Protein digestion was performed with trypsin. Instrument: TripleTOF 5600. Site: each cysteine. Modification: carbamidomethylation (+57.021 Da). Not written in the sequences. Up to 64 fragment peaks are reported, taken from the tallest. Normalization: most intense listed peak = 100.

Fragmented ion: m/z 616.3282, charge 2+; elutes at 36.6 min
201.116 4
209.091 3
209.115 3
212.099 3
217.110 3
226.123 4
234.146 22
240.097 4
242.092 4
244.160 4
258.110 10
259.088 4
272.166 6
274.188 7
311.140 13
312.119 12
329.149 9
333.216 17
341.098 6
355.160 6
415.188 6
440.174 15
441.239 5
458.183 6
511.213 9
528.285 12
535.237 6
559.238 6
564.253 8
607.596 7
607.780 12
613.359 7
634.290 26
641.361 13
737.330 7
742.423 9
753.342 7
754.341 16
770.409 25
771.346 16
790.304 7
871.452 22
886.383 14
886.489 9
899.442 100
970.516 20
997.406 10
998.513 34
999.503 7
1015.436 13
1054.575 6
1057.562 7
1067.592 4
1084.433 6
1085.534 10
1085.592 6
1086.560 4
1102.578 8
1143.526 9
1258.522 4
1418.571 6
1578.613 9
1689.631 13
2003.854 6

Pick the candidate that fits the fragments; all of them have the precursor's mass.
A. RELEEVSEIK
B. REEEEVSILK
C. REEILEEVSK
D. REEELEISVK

C; REEILEEVSK. Series b and y, matched ions: 2 for A, 2 for B, 9 for C and 4 for D.

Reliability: very strong, 99%
Explained peaks: 899.442: b7 | 998.513: b8 | 770.409: b6 | 234.146: y2 | 871.452: a7 | 970.516: a8 | 333.216: y3 | 641.361: b5 | 528.285: b4 | 1085.534: b9 | 1057.562: y9-H2O | 415.188: b3